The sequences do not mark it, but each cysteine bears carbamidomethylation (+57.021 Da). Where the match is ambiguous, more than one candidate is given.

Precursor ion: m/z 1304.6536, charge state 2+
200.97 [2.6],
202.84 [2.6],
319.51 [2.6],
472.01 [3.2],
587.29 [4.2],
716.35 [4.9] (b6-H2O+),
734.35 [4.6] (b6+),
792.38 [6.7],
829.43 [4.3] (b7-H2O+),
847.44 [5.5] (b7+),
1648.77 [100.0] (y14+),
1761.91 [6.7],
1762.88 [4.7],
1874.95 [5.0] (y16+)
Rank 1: FGTEWIILPNSLYGTWEDEPIK (confidence 0.45) / FGTEWIILPNSLYGTWEDEPLK (confidence 0.15)
The sequence fits with Ile and with Leu.
Neutral mass: 2607.293 Da

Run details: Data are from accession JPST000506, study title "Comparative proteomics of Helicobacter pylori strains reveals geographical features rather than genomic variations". Experimental condition: organism: Helicobacter pylori. Protein digestion was performed with trypsin.